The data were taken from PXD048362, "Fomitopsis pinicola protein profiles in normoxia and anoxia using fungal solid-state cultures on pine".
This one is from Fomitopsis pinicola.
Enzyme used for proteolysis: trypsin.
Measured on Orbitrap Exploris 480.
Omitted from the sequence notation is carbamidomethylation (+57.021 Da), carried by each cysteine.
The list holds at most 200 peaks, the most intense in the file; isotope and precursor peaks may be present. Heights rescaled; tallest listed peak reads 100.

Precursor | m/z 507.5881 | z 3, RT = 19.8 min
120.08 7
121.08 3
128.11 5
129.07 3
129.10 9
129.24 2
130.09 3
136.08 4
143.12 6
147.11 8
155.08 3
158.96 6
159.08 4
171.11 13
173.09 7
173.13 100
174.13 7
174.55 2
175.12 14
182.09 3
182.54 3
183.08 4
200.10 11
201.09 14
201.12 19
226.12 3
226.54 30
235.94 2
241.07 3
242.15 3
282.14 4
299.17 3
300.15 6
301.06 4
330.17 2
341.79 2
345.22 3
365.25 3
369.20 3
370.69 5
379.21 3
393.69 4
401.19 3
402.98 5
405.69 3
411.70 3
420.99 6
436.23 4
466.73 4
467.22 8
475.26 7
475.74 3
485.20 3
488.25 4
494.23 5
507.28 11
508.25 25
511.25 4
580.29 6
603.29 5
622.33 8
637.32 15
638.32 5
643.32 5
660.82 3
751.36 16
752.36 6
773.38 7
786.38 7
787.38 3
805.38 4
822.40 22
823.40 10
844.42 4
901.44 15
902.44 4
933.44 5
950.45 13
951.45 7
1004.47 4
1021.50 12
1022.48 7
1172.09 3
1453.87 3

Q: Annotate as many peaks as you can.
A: 173.13 (a2); 822.40 (y8); 201.12 (b2); 751.36 (y7); 637.32 (y6); 201.09 (int. EA); 175.12 (y1); 950.45 (y9); 171.11 (int. AV); 1021.50 (y10); 200.10 (int. AQ); 823.40 (y8 13C); 467.22 (y9-NH3²⁺); 174.13 (a2 13C); 951.45 (y9 13C); 173.09 (int. EA-CO); 752.36 (y7 13C); 143.12 (int. AV-CO); 580.29 (y5); 300.15 (int. EAV); 638.32 (y6 13C); 933.44 (y9-NH3); 511.25 (y10²⁺); 1004.47 (y10-NH3); 282.14 (int. EAV-H2O); 805.38 (y8-NH3); 183.08 (int. EA-H2O); 411.70 (y8²⁺); 369.20 (y3); 242.15 (int. AVA); 155.08 (int. GP); 299.17 (int. VAQ); 475.74 (y9²⁺); 660.82 (y13²⁺); 330.17 (b3)

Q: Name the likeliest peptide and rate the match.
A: SIEAVAQANGPNGHR - 99%

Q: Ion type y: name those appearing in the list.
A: y1, y3, y5, y6, y7, y8, y9, y10 and y13.

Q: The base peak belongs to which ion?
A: That peak, m/z 173.13, is a2: the first 2 residues (SI), charge 1+, minus CO.

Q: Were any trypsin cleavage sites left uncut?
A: None.